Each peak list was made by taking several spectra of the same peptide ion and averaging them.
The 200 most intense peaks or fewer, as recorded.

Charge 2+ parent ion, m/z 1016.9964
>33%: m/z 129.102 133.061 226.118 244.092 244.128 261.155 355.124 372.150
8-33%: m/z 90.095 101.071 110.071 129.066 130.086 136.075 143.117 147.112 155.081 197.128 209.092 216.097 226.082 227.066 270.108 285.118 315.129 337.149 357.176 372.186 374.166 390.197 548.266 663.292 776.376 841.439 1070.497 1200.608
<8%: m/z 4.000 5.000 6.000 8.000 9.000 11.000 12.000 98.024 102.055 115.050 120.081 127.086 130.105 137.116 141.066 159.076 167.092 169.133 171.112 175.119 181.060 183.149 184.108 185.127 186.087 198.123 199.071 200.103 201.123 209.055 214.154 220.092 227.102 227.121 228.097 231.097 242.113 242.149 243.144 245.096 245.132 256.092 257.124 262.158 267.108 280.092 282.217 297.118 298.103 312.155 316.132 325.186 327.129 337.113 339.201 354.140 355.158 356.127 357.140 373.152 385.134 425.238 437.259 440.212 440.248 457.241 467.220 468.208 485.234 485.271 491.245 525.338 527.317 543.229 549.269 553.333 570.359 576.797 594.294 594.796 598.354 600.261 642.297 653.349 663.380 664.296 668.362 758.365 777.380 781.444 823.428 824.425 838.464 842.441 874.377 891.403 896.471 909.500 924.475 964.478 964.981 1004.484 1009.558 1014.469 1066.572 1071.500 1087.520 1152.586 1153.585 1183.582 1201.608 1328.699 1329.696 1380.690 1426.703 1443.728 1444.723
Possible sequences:
- DQAGIDKIM(cam)IDLDGTENK, 0.99
PTMs: carbamidomethylation on M9
Calculated mass: 2031.9783 Da
Matched intensity: 57%
Bonds covered: 15 of 17
Source protein: Enolase (eno, P0A6P9)
Residues: 86-103
Order not fixed by the main ion series: D1-Q2, K7-I8
Fragment assignments: [(101.071, "immonium Q"), (102.055, "immonium E"), (129.066, "internal-AG"), (129.102, "y1-H2O"), (130.086, "y1-NH3"), (130.105, "y1-H2O 13C"), (141.066, "internal-GT-H2O"), (143.117, "internal-GI-CO"), (147.112, "y1"), (159.076, "internal-GT"), (171.112, "internal-GI"), (200.103, "internal-QA"), (216.097, "a2"), (226.082, "b2-H2O"), (227.066, "b2-NH3"), (231.097, "internal-TE"), (242.149, "internal-AGI"), (243.144, "y2-H2O"), (244.092, "b2"), (244.128, "y2-NH3"), (245.096, "b2 13C"), (245.132, "y2-NH3 13C"), (257.124, "internal-QAG"), (261.155, "y2"), (262.158, "y2 13C"), (297.118, "b3-H2O"), (298.103, "b3-NH3"), (315.129, "b3"), (316.132, "b3 13C"), (354.140, "b4-H2O"), (355.124, "b4-NH3"), (356.127, "b4-NH3 13C"), (357.176, "internal-AGID"), (372.150, "b4"), (372.186, "y3-H2O"), (373.152, "b4 13C"), (390.197, "y3"), (457.241, "a5"), (467.220, "b5-H2O"), (468.208, "b5-NH3"), (485.234, "b5"), (491.245, "y4"), (548.266, "y5"), (549.269, "y5 13C"), (600.261, "b6"), (663.292, "y6"), (664.296, "y6 13C"), (758.365, "y7-H2O"), (776.376, "y7"), (777.380, "y7 13C"), (823.428, "b8-H2O"), (824.425, "b8-H2O 13C"), (841.439, "b8"), (842.441, "b8 13C"), (874.377, "y8-NH3"), (891.403, "y8"), (1004.484, "y9")]

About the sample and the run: The sample material stems from Escherichia coli. Fragmentation was carried out by HCD.